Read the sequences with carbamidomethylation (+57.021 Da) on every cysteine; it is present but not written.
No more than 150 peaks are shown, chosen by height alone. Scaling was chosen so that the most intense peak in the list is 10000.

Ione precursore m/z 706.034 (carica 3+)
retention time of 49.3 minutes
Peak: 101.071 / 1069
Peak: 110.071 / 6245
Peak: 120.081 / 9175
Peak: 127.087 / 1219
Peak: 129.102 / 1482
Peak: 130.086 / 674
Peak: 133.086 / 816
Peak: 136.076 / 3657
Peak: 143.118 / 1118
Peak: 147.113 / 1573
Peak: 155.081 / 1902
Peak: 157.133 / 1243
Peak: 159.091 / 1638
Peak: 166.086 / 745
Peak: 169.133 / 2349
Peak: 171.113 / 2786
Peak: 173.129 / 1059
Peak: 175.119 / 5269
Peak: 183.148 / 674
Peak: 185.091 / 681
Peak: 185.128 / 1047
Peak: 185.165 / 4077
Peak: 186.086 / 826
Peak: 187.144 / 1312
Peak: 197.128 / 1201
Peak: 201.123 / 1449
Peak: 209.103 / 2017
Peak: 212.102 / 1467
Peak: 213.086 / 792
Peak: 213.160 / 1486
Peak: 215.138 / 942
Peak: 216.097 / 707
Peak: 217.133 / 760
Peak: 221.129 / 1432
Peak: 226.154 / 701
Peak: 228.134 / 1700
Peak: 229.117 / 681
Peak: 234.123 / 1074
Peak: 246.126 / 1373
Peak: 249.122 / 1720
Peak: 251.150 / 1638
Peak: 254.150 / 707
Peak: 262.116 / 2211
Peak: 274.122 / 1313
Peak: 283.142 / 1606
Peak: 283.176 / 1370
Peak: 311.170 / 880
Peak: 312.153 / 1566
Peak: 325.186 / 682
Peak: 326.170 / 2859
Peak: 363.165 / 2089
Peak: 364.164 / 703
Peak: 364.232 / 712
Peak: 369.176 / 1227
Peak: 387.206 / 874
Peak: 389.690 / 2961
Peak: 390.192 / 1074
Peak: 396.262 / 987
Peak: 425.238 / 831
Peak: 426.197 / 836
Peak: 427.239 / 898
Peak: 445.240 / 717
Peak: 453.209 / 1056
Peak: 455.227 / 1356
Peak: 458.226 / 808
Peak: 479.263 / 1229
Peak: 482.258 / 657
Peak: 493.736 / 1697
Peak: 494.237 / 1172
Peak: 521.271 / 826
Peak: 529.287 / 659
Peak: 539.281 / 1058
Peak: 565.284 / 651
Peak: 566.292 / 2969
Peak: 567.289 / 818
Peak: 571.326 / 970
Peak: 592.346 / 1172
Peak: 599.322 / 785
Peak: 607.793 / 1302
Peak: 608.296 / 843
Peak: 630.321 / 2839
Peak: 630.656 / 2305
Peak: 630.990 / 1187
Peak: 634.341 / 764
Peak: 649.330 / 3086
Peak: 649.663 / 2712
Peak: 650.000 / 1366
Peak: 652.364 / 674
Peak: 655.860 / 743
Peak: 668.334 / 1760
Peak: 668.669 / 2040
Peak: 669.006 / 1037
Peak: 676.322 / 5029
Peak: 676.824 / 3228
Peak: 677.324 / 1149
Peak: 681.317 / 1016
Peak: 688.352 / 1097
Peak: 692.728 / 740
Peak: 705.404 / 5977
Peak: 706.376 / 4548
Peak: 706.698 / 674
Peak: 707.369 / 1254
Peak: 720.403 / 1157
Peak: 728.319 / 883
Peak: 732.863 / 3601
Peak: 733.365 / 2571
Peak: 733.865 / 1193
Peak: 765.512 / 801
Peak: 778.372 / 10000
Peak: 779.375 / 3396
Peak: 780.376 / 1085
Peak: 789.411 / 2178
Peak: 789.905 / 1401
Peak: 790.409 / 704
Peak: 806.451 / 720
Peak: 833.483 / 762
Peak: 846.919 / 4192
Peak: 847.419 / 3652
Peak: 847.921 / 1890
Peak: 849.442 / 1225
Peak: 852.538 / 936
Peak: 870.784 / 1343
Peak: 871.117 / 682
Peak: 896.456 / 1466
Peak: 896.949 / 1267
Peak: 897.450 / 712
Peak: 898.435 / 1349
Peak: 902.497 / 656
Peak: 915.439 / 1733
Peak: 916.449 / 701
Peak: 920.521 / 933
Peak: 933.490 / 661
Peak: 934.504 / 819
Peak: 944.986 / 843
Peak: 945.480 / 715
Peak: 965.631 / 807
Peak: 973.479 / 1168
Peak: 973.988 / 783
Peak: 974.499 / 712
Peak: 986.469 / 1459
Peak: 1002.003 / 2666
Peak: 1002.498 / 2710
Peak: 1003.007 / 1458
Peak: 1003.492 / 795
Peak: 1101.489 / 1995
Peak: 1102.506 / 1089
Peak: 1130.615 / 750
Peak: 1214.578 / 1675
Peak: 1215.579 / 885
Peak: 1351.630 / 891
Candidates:
#1 LGGPVDILHLDAHPDIYDR (prob. 0.99)
PTMs: none | Calculated monoisotopic mass: 2115.0749 Da | Bond coverage: 17 of 18 | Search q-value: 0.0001 | Observed mass: 2115.080 Da | Stretches of unproven order: Y17-D18
Annotation:
110.07 → imm. H
127.09 → GP-CO internal
136.08 → imm. Y
143.12 → a2
155.08 → GP internal
169.13 → PV-CO internal
171.11 → b2
175.12 → y1
185.09 → PD-CO internal
197.13 → PV internal
201.12 → DI-CO internal
209.10 → AH internal
212.10 → GGP internal
213.09 → PD internal
228.13 → b3
229.12 → DI internal
251.15 → LH internal
254.15 → GPV internal
311.17 → GGPV internal
312.15 → PVD internal
325.19 → b4
326.17 → PDI internal
364.23 → ILH internal
369.18 → GPVD internal
389.69 → y6++
390.19 → y6++ M+1
425.24 → PVDI internal
453.21 → y3
479.26 → DILH internal
493.74 → y8++
494.24 → y8++ M+1
521.27 → b6-H2O
539.28 → b6
566.29 → y4
607.79 → y10++
608.30 → y10++ M+1
630.32 → y16+++
630.66 → y16+++ M+1
630.99 → y16+++ M+2
649.33 → y17+++
649.66 → y17+++ M+1
650.00 → y17+++ M+2
652.36 → b7
668.33 → y18+++
668.67 → y18+++ M+1
669.01 → y18+++ M+2
676.32 → y11++
676.82 → y11++ M+1
677.32 → y11++ M+2
681.32 → y5
732.86 → y12++
733.37 → y12++ M+1
733.87 → y12++ M+2
778.37 → y6
779.38 → y6 M+1
780.38 → y6 M+2
789.41 → y13++
846.92 → y14++
847.42 → y14++ M+1
847.92 → y14++ M+2
896.46 → y15++
915.44 → y7
916.45 → y7 M+1
944.99 → y16++
945.48 → y16++ M+1
986.47 → y8
1002.00 → y18++
1002.50 → y18++ M+1
1003.01 → y18++ M+2
1101.49 → y9
1130.62 → b11
1214.58 → y10
1215.58 → y10 M+1
1351.63 → y11

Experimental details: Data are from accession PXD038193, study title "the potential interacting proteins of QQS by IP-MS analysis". The material is from Arabidopsis thaliana. Recorded for this sample: material: anthers; time: flower stage 12-15; genotype: QQS overexpression (35S:QQS-Flag); extract: anti-FLAG immunoprecipitation. Enzyme: trypsin. Instrument = LTQ; fragmentation = HCD.